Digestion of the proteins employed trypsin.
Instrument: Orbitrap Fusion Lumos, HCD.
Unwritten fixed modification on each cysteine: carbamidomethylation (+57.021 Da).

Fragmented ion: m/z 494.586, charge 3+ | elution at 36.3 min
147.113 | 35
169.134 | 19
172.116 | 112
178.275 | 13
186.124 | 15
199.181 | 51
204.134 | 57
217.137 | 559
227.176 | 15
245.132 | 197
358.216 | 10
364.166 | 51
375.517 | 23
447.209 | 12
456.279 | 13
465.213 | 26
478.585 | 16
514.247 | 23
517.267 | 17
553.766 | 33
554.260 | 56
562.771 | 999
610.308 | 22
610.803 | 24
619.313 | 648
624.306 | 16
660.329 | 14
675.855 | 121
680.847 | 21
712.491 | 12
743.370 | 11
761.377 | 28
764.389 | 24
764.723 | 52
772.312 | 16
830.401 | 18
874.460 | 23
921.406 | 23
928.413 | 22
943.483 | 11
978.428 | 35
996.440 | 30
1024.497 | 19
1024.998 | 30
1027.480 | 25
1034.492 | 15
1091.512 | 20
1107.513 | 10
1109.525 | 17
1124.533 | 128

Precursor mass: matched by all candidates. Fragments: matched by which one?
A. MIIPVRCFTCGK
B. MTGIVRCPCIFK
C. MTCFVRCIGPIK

A, which is MIIPVRCFTCGK.

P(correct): 99%
Assignments: 147.113 = y1; 186.124 = y2-H2O; 199.181 = int(II-CO); 204.134 = y2; 217.137 = a2; 227.176 = int(II); 245.132 = b2; 358.216 = b3; 364.166 = y3; 375.517 = y9+++; 465.213 = y4; 514.247 = y8++; 553.766 = y9-H2O++; 554.260 = y9-NH3++; 562.771 = y9++; 610.308 = y10-H2O++; 610.803 = y10-NH3++; 619.313 = y10++; 660.329 = int(PVRCF); 675.855 = y11++; 761.377 = int(PVRCFT); 772.312 = y6; 928.413 = y7; 1027.480 = y8; 1107.513 = y9-NH3; 1124.533 = y9